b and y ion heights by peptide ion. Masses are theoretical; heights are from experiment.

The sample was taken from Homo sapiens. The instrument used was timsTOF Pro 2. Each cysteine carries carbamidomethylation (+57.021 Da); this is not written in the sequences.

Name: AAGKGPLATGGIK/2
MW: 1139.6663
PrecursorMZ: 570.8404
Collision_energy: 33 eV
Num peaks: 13
374.240 54 y4+
385.219 33 b5+
475.287 51 y5+
546.325 45 y6+
595.356 52 b7+
659.409 38 y7+
666.393 20 b8+
756.461 100 y8+
813.483 59 y9+
881.484 16 b11+
941.578 24 y10+
994.568 34 b12+
998.599 24 y11+

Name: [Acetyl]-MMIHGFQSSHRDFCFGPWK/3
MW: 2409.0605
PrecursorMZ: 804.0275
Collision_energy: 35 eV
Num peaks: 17
305.099 73 b2+
418.183 55 b3+
430.245 64 y3+
487.266 60 y4+
555.242 61 b4+
612.263 100 b5+
634.335 79 y5+
675.314 83 y10++
762.346 58 y12++
794.365 51 y6+
826.375 53 y13++
928.420 94 y15++
941.434 60 y7+
996.950 75 y16++
1039.445 26 b17++
1053.492 80 y17++
1119.012 59 y18++

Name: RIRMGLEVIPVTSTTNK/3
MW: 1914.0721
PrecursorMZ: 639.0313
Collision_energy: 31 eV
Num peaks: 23
261.156 34 y2+
362.203 16 y3+
424.230 73 y8++
428.745 66 b7++
463.251 51 y4+
478.279 26 b8++
534.821 100 b9++
550.283 46 y5+
583.347 39 b10++
632.882 38 b11++
651.331 22 y6+
683.405 14 b12++
726.921 59 b13++
727.440 58 b6+
750.399 26 y7+
827.969 52 b15++
847.452 26 y8+
856.482 21 b7+
884.991 46 b16++
955.551 17 b8+
960.536 40 y9+
1059.604 39 y10+
1068.635 23 b9+

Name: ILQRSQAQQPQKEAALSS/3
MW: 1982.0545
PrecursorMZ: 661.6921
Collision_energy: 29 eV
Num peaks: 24
355.234 36 b3+
463.264 36 b8++
465.748 49 y9++
511.335 36 b4+
527.294 83 b9++
598.367 14 b5+
629.325 25 y12++
639.849 40 b11++
705.378 21 y7+
726.426 40 b6+
768.418 26 b13++
797.463 60 b7+
803.937 51 b14++
833.436 14 y8+
839.455 82 b15++
878.950 50 y16++
895.997 100 b16++
925.521 26 b8+
930.489 28 y9+
935.492 24 y17++
939.513 40 b17++
1053.580 37 b9+
1058.548 17 y10+
1278.691 20 b11+